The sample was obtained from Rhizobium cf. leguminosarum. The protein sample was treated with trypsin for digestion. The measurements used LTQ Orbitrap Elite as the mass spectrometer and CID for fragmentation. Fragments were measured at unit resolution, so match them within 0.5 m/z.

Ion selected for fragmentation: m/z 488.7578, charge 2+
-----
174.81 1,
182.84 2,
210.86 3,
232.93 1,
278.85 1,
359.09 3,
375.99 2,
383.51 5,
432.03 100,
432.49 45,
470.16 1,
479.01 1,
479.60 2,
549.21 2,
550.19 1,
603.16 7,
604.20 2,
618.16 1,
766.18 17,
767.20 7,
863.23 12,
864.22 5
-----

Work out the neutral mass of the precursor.
With 1.00728 as the proton mass, (m/z − 1.00728) × 2 = 975.501 Da.

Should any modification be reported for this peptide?
No reportable modification.

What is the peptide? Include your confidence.
IPYDEAIR
Confidence: secure, 99%

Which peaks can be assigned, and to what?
{"a2": 182.84, "b2": 210.86, "y3": 359.09, "y6^2": 383.51, "y7^2": 432.03, "parent-H2O^2": 479.60, "y5": 603.16, "y5 M+1": 604.20, "b5": 618.16, "y6": 766.18, "y6 M+1": 767.20, "y7": 863.23, "y7 M+1": 864.22}

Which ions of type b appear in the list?
b2 and b5.

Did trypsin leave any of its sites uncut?
There are none.